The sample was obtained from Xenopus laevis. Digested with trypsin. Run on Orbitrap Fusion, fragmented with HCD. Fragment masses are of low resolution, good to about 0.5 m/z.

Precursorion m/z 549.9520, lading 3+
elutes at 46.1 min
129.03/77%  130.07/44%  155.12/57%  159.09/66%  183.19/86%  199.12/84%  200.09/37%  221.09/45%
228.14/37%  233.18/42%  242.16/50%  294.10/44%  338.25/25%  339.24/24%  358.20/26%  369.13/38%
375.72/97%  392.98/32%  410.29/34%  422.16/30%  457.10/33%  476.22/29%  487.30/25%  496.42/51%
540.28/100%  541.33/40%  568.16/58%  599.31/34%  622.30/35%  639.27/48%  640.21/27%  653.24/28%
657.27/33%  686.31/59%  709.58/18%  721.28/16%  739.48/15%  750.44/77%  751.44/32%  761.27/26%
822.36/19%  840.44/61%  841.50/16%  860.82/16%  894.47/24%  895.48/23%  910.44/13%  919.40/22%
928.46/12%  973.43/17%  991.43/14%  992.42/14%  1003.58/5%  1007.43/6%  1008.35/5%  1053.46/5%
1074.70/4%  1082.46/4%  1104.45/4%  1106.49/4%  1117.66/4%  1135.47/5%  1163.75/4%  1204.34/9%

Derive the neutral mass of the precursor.
1646.834 Da, found by subtracting 1.00728 from the m/z and multiplying the difference by 3.

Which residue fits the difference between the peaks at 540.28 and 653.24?
The gap is 112.96, which matches leucine or isoleucine (L/I), residue mass 113.08.

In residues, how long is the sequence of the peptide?
15 residues in total.

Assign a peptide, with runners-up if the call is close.
QVQTEAPGSPIFVM(+15.99)K [confident, 99%]

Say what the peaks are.
y1-H2O 129.03, b2 228.14, y2 294.10, b3-H2O 338.25, y6++ 375.72, y3 392.98, b4 457.10, y9-H2O++ 487.30, y9++ 496.42, y4 540.28, y4 isotope 541.33, b6-H2O 639.27, y5 653.24, b6 657.27, y6 750.44, y8 894.47, y9-H2O 973.43, y9 991.43

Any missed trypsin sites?
None were missed.

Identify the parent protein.
acetyl-CoA carboxylase (LOC108715603, A0A1L8HZX3), residues 439 to 453.

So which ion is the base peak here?
The identity of the m/z 540.28 peak is y4: the last 4 residues (FVMK), charge 1+.